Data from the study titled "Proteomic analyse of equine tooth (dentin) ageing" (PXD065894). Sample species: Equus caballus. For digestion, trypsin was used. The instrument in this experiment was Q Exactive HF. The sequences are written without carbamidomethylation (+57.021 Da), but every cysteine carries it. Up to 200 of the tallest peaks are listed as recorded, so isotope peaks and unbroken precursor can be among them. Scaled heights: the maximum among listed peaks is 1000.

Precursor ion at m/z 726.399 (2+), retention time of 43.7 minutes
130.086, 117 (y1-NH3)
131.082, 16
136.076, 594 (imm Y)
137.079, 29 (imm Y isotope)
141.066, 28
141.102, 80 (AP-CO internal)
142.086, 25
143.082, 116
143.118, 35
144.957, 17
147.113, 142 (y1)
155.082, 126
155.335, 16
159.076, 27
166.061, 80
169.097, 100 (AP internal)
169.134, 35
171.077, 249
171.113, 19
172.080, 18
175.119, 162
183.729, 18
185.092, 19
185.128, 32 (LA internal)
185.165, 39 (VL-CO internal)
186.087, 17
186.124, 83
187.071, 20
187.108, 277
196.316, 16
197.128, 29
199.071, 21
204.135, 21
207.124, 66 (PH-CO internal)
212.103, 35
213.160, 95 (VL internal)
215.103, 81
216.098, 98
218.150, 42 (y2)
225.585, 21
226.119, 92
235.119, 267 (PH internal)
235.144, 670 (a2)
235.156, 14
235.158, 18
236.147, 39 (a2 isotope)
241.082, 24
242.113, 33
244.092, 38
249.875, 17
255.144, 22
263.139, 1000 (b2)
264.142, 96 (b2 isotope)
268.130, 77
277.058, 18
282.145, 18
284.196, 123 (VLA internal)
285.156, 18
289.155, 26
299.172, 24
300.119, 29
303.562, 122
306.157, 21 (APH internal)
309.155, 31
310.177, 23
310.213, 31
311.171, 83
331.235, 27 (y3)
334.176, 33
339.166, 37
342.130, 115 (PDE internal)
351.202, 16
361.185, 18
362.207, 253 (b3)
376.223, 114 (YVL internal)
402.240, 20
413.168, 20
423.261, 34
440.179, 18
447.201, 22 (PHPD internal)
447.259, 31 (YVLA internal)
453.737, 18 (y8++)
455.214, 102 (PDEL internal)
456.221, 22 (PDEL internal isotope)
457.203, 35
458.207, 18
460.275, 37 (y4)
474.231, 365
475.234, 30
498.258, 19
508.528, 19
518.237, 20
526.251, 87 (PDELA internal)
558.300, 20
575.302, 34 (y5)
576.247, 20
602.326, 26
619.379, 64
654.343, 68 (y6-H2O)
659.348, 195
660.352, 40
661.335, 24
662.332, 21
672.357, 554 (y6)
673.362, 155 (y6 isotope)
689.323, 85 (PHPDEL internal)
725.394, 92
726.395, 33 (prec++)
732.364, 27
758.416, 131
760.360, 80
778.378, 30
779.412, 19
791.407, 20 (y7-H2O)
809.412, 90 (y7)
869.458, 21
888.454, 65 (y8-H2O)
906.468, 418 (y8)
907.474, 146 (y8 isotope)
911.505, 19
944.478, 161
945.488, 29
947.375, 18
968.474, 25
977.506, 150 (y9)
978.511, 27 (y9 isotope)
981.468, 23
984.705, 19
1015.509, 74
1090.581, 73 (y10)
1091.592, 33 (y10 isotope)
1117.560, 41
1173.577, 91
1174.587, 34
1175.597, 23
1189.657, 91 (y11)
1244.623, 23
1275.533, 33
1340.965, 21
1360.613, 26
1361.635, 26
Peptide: VYVLAPHPDELAK 99%
Elemental formula: C68H106N16O19
Calculated mass: 1450.7820 Da
Backbone bonds with an ion: 11 of 12
Protein match: Immunoglobulin heavy constant mu (IGHM, H9GZQ9)
Observed mass: 1450.783 Da
Specificity: one end was not made by the enzyme